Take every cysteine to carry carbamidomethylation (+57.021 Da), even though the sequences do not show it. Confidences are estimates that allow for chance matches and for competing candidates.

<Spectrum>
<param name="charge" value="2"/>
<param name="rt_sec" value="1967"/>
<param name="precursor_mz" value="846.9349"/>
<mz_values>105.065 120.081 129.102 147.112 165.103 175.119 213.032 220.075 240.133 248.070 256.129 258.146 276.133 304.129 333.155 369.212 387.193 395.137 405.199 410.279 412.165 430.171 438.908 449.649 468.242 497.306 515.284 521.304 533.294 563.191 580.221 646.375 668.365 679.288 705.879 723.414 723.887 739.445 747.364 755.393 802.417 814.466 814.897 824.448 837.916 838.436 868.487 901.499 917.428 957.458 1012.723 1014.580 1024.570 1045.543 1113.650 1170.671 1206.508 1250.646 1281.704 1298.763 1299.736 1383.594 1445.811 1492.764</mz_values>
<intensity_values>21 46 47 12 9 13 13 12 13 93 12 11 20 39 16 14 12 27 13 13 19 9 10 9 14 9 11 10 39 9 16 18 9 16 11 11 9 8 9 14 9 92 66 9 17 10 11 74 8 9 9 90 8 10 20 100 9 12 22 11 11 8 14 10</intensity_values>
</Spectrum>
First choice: SCFQGVLSPAIKEEK, probability 99%
Mods: only the fixed ones
Formula: C74H121N19O24S
Theoretical neutral mass: 1691.8553 Da
Share of listed intensity explained: 68%
Observed mass: 1691.855 Da
Residues whose order the peaks leave open: S1-C2, P9-A10
Annotation: 120.081 immonium F; 129.102 y_1-18; 147.112 y_1; 220.075 a_2; 248.070 b_2; 256.129 internal-SPA; 258.146 y_2-18; 276.133 internal-FQ; 333.155 internal-FQG; 369.212 internal-LSPA; 387.193 y_3-18; 395.137 b_3; 405.199 y_3; 410.279 internal-PAIK; 515.284 y_4-18; 533.294 y_4; 563.191 b_5-17; 580.221 b_5; 646.375 y_5; 668.365 internal-PAIKEE; 679.288 b_6; 723.414 y_13^2+; 814.466 y_7; 837.916 precursor-18^2+; 838.436 precursor-17^2+; 901.499 y_8; 1014.580 y_9; 1113.650 y_10; 1170.671 y_11; 1281.704 y_12-17; 1445.811 y_13

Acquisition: The sample: run type: standard. The spectra were recorded with HCD fragmentation. Sample: chemically synthesised peptides.